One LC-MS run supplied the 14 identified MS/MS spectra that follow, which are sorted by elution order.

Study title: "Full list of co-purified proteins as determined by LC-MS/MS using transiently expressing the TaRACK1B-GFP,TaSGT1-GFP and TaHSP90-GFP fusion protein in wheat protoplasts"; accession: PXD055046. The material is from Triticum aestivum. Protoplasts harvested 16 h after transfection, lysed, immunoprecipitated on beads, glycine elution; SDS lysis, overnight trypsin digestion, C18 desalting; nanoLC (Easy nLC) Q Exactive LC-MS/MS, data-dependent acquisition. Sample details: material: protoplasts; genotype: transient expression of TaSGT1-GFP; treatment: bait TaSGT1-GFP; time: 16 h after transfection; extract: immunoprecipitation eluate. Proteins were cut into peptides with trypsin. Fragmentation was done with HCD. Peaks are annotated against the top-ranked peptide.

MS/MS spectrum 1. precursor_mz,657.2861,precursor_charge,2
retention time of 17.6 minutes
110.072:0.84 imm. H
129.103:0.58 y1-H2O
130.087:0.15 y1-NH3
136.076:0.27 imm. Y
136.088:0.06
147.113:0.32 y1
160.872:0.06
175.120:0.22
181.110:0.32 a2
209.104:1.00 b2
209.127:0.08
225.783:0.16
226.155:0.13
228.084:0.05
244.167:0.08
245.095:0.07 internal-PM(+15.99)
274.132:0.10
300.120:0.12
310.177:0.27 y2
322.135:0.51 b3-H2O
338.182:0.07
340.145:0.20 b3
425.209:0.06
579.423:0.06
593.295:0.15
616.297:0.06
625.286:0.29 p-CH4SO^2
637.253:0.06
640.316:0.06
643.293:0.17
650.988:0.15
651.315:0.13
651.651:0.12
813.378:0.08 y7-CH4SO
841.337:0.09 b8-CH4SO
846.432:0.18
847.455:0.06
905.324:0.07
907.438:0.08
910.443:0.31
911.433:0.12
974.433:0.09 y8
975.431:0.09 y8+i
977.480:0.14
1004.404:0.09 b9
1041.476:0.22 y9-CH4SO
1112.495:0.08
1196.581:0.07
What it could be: {"HAMPM(+15.99)SSM(+15.99)VYK": 0.99}
Observed mass: 1312.558 Da
Order not fixed by the main ion series: H1-A2, P4-V9

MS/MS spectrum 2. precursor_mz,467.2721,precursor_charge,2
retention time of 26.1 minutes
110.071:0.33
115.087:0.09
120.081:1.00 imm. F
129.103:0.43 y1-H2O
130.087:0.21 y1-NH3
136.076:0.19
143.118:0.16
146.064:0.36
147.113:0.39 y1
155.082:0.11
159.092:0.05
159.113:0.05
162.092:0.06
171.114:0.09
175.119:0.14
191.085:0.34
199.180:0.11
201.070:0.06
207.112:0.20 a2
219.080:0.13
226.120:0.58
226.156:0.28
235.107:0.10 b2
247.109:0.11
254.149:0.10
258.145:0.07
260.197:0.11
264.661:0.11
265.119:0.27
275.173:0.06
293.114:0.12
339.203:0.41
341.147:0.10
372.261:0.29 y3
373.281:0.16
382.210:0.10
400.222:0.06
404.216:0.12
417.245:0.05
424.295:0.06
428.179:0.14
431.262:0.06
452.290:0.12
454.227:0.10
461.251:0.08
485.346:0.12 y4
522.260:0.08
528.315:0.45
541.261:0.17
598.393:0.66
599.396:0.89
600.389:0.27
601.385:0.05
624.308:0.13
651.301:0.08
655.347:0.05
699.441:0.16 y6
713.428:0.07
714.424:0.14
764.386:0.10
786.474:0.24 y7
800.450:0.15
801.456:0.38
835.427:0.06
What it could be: {"FSVDLPKK": 0.98}
Observed mass: 932.530 Da
Order not fixed by the main ion series: V3-D4, P6-K7

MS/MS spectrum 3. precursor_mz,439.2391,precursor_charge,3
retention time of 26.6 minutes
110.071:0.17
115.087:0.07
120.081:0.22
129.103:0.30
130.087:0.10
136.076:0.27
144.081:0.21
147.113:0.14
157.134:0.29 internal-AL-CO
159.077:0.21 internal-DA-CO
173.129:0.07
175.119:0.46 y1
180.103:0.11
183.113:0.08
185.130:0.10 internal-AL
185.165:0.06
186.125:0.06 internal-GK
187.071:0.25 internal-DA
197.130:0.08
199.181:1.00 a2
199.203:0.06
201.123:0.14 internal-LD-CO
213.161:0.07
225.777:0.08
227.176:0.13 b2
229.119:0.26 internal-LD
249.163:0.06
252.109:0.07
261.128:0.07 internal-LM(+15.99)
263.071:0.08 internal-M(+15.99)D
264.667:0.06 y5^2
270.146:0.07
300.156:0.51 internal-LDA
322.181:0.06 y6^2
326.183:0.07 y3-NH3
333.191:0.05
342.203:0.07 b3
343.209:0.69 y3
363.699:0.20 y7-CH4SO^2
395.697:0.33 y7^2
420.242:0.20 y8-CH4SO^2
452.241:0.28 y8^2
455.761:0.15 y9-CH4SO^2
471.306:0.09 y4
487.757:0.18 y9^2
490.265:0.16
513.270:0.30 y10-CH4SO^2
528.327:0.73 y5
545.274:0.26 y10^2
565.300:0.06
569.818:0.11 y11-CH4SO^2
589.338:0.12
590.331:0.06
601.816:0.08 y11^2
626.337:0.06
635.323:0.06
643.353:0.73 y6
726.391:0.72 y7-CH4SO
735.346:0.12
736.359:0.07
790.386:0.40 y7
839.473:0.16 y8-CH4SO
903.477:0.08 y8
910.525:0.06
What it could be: {"ILDALM(+15.99)DGKPAR": 0.99}
Observed mass: 1314.695 Da
Order not fixed by the main ion series: P10-A11

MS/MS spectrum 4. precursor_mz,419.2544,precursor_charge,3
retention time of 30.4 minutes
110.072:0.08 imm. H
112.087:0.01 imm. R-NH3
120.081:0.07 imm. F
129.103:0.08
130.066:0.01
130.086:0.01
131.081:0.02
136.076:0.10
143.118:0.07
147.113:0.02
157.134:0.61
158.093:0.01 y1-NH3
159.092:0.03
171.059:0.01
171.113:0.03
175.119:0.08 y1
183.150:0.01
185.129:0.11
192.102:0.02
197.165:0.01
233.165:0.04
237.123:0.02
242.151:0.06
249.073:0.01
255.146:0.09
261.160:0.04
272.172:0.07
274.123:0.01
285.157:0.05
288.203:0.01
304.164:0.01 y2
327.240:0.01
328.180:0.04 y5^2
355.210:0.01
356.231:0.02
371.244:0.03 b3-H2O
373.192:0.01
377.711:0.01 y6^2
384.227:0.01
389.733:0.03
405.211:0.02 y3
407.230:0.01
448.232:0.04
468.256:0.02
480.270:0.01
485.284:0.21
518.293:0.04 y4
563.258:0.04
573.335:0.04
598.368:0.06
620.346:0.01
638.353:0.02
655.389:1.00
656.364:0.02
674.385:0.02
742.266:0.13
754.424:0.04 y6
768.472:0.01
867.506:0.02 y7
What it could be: {"KLFIVHLTER": 0.90}
Observed mass: 1254.741 Da
Order not fixed by the main ion series: K1-F3

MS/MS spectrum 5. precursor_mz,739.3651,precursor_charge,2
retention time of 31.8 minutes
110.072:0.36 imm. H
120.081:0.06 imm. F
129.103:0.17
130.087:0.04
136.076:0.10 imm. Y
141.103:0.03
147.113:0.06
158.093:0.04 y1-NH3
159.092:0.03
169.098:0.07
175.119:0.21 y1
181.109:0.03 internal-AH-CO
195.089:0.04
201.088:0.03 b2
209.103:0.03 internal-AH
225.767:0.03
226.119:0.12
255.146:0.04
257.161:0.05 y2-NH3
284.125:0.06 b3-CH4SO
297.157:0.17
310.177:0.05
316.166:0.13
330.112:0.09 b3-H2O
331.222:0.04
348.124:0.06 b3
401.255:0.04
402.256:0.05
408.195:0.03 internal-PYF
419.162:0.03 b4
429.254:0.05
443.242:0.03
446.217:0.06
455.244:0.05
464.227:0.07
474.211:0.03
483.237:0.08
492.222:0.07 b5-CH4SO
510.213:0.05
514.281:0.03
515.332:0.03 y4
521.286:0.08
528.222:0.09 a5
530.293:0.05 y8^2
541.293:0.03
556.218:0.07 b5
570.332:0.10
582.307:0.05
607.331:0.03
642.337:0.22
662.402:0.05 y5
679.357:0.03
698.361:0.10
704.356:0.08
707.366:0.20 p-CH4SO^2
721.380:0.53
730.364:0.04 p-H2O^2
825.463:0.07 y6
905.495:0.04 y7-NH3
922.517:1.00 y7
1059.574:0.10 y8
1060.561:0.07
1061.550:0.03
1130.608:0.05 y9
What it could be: {"EAM(+15.99)AHPYFLQVR": 0.99}
Observed mass: 1476.716 Da
Order not fixed by the main ion series: E1-A2, L9-V11

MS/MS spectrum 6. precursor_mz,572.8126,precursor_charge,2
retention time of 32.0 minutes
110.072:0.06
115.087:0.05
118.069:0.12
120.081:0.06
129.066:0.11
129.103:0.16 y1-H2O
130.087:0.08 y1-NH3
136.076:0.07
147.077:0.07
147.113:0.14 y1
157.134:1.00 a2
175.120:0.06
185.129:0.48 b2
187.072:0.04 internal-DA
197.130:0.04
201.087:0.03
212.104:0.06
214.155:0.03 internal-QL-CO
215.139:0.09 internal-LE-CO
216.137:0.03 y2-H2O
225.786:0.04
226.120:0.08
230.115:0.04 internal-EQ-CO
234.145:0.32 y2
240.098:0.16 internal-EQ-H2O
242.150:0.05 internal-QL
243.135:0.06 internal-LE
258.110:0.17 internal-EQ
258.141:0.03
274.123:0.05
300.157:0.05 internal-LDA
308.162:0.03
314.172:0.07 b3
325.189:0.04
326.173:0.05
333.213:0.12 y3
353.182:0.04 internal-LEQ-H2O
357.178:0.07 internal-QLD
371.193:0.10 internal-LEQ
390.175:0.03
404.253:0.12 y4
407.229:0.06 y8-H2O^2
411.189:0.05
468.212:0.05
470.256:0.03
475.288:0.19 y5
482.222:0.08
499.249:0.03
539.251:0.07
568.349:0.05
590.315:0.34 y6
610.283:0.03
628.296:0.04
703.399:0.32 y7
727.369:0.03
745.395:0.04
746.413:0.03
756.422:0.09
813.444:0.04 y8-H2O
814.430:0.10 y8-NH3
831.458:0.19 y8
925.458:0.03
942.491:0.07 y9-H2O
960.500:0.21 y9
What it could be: {"ALEQLDAAVSK": 0.99}
Observed mass: 1143.611 Da
Order not fixed by the main ion series: A1-L2

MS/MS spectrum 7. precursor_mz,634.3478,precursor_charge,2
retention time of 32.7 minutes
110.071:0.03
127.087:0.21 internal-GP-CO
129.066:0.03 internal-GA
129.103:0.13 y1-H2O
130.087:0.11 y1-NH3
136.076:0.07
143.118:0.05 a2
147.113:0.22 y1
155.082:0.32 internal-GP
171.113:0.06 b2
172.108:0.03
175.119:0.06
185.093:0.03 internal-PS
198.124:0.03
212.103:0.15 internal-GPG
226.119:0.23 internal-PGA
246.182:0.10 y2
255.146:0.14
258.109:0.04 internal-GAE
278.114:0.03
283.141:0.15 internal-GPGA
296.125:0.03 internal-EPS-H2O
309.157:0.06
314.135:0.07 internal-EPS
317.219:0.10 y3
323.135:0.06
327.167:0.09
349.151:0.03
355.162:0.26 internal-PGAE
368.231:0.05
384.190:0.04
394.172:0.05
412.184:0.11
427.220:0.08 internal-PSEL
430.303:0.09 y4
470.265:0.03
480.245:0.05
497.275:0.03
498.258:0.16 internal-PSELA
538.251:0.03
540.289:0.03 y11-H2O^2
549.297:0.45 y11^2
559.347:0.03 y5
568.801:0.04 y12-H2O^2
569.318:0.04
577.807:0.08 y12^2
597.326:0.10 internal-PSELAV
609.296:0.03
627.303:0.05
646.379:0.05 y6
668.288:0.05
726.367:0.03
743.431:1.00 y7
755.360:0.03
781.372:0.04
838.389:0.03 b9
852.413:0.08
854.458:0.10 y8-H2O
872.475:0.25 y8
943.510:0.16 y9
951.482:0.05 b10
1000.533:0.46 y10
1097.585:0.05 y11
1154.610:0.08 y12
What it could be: {"IGPGAEPSELAVK": 0.99}
Observed mass: 1266.681 Da
Order not fixed by the main ion series: none

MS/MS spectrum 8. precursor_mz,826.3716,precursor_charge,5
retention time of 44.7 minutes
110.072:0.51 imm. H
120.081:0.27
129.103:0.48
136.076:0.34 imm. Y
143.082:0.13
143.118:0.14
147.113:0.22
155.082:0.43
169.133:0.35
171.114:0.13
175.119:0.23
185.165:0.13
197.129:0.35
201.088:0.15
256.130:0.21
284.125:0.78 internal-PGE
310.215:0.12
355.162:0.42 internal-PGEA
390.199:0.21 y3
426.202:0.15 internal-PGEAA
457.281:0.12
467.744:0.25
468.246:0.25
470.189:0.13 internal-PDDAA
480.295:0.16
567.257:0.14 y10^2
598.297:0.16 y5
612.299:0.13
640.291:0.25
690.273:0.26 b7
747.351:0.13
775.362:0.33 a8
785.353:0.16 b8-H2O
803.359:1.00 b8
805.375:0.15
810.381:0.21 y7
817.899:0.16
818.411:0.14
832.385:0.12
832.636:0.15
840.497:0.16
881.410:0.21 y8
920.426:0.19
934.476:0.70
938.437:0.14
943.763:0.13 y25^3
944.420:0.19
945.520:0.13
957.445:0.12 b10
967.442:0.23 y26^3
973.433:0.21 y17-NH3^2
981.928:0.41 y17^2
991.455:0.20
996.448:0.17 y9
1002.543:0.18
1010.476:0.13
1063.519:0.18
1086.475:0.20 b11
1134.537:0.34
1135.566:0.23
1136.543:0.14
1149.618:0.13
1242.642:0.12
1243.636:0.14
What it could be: {"YPDDAAGIPGEAAAATDELHTVPEDEPVYHDAPDAHKEN": 0.90}
Observed mass: 4126.822 Da
Order not fixed by the main ion series: Y1-G7, P9-G10, A15-V22, P23-Y29, P33-D34, A35-H36, K37-N39

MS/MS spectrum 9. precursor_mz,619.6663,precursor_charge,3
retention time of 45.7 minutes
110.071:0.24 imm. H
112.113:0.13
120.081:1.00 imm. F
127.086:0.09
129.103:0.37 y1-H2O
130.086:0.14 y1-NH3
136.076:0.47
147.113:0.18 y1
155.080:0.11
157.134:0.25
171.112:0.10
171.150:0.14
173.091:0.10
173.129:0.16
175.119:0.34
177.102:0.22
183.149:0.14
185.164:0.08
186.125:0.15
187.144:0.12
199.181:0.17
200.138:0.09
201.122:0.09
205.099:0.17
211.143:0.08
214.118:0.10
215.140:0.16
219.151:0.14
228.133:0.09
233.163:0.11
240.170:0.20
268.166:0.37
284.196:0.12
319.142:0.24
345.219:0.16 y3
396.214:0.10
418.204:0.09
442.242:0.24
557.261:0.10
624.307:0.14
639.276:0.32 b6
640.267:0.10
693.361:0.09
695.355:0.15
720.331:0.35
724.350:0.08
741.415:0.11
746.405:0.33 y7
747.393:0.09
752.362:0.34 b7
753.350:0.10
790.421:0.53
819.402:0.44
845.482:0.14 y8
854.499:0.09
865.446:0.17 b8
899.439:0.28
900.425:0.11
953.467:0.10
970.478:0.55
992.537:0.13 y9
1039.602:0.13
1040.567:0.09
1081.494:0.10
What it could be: {"HVSEADIIFVSVNTPTK": 0.90}
Observed mass: 1855.977 Da
Order not fixed by the main ion series: H1-D6, S11-T14, P15-T16

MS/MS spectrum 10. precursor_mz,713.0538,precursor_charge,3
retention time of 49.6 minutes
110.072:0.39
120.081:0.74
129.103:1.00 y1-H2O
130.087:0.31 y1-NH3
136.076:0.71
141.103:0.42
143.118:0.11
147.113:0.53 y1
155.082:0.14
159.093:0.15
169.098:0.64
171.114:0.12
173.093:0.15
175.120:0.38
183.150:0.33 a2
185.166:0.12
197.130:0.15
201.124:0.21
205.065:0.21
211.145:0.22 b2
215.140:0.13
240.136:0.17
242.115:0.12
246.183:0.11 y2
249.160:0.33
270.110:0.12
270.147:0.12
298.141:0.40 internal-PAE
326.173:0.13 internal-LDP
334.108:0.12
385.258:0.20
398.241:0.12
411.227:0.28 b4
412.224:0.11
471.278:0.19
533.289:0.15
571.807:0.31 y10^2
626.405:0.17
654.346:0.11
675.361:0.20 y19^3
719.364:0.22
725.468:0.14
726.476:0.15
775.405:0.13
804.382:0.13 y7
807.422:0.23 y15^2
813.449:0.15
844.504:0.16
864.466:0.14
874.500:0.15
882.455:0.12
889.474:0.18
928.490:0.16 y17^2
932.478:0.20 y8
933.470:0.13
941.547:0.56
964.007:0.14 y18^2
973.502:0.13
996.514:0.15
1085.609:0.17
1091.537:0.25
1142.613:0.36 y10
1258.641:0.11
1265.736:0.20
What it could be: {"IPAEITAALDPIKDNEEAVK": 0.90}
Observed mass: 2136.140 Da
Order not fixed by the main ion series: T6-D10, P11-I12, D14-A18
Probable second peptide in the scan: M(+15.99)GESDGIWAWTR, 2+, precursor 712.82. Ions: y1 175.12, b2 205.07, b3 334.11, y4 533.29, y5 719.36, y7 889.47, y9 1091.54

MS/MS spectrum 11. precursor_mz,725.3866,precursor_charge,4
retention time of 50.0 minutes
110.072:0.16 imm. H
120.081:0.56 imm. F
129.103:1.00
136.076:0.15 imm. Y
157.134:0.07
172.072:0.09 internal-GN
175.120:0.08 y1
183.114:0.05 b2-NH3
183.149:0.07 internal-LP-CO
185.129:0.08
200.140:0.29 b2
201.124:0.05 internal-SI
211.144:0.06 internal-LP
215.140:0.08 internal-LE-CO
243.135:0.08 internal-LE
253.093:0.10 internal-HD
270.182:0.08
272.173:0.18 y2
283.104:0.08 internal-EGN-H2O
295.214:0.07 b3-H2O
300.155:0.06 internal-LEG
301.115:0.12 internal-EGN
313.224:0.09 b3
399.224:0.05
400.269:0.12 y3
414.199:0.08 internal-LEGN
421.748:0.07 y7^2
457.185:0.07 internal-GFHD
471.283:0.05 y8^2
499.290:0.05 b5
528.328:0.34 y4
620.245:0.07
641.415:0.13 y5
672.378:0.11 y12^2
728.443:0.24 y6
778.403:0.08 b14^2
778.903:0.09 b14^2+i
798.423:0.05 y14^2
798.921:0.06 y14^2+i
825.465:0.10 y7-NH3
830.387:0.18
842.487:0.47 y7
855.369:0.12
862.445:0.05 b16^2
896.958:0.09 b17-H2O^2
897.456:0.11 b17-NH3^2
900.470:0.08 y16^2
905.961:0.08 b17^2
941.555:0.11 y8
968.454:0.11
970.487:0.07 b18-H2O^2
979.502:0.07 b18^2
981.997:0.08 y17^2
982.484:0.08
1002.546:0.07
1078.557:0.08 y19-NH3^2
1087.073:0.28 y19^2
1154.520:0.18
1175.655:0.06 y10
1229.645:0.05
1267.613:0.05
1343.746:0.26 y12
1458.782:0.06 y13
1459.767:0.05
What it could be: {"AKLEGNLPLYGFHDPASFVNSIQKPR": 0.99}
Observed mass: 2897.517 Da
Order not fixed by the main ion series: A1-K2, E4-G5, N6-L7, P8-L9, G11-F12, P15-A16

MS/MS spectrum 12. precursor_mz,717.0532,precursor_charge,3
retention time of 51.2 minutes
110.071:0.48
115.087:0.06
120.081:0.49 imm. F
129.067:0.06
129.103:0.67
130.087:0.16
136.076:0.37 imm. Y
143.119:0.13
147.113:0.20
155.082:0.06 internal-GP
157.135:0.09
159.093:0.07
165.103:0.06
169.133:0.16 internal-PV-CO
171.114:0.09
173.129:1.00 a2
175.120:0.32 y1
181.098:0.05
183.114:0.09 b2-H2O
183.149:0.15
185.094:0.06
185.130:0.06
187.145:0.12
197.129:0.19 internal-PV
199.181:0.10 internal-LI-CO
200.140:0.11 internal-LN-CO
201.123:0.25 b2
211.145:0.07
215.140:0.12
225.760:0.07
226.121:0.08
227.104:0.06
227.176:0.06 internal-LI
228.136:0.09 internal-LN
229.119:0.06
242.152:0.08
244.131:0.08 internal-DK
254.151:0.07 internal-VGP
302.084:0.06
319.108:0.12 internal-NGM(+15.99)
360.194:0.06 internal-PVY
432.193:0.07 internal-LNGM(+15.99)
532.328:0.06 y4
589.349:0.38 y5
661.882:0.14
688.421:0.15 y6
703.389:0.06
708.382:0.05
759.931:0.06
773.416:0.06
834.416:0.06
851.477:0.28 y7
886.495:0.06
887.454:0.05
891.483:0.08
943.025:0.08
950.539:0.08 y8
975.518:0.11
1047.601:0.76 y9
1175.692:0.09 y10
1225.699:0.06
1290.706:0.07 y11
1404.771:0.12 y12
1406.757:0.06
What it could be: {"SLNGM(+15.99)LINDKPVYVGPFLR": 0.99}
Observed mass: 2148.138 Da
Order not fixed by the main ion series: S1-L2, N3-I7, P16-L18

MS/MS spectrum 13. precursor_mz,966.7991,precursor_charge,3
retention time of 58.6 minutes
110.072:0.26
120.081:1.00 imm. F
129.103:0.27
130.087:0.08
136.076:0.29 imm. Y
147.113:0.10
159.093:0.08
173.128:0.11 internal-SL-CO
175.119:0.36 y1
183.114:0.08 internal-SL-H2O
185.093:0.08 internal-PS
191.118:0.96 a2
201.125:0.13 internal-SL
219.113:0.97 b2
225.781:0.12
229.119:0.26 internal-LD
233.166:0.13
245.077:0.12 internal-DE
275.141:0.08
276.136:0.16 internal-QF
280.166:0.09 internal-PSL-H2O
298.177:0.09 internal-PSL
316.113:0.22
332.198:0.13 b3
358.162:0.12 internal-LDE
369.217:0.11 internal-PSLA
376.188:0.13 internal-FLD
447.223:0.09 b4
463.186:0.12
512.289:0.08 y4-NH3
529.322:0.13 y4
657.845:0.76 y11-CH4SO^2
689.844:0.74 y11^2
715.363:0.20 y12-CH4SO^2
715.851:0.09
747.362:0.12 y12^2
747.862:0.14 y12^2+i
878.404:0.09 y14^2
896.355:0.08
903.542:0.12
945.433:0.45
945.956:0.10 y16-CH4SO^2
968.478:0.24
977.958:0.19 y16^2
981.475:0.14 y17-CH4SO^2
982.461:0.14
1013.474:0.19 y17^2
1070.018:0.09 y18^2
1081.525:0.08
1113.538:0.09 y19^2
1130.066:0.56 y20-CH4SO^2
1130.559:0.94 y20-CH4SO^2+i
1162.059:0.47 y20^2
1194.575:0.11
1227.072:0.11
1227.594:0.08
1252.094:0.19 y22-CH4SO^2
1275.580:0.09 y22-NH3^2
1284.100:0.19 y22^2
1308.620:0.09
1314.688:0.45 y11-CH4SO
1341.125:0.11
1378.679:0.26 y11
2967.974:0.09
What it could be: {"AFLDEPSLAAQFDDPAM(+15.99)LYEEPTRR": 0.90}
Observed mass: 2897.375 Da
Order not fixed by the main ion series: A1-F2, A10-Q11, F12-D13, P15-E21, P22-R24

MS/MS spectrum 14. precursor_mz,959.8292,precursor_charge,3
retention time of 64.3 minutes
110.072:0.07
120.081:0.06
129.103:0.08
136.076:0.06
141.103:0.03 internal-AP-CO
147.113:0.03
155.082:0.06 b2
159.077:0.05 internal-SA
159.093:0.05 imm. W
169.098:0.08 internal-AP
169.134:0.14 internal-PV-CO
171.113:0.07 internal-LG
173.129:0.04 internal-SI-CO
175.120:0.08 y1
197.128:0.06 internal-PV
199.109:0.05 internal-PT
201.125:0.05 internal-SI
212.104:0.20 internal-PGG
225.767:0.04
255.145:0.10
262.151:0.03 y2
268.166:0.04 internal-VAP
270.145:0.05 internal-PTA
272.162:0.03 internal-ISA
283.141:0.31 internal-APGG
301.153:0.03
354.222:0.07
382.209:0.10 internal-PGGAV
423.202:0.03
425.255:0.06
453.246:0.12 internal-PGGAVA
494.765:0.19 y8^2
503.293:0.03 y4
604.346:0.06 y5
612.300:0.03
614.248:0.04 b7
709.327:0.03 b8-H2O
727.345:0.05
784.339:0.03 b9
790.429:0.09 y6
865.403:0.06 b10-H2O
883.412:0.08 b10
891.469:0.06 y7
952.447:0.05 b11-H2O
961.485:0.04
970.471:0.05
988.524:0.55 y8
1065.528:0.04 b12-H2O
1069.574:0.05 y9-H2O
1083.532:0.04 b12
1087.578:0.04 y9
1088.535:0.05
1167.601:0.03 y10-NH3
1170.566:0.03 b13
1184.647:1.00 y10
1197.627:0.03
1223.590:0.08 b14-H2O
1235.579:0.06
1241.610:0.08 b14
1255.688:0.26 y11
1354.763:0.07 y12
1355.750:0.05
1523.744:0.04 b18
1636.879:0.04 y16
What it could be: {"GPTADGDLGVSISAPGGAVAPVPTWTLQSR": 0.99}
Observed mass: 2876.466 Da
Order not fixed by the main ion series: G1-P2, T3-D7, L8-G9, S11-I12, P15-A18, L27-Q28